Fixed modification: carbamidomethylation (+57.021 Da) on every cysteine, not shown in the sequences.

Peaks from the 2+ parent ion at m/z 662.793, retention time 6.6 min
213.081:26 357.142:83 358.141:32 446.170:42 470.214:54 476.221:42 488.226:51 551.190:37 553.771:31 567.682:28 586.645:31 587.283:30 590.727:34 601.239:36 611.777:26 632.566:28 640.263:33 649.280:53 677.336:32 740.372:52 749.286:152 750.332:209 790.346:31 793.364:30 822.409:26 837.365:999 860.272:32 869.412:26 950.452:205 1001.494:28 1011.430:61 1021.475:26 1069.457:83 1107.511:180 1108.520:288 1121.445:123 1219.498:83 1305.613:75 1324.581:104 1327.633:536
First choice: SESAISTNESSGR
Match probability: 99%
PTMs: none; Formula: C50H85N17O25; Theoretical neutral mass: 1323.5903 Da; Backbone bonds with an ion: 7 of 12; From protein: BHLH domain-containing protein (PDIGIT_LOCUS12657, A0A9W4URL4); Protein positions: 284-296; Precursor neutral mass: 1323.571 Da; Stretches of unproven order: S1-E2, E9-R13
Peak labels: b4-H2O (357.142), b5-H2O (470.214), b5 (488.226), y6 (649.280), y7 (750.332), b8 (790.346), y8 (837.365), y9 (950.452), y10 (1021.475), y11 (1108.520), p (1324.581)

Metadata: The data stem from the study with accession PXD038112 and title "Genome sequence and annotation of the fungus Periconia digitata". Material from Periconia digitata was analysed. Proteins were cut into peptides with trypsin. Mass spectrometer used: timsTOF Pro.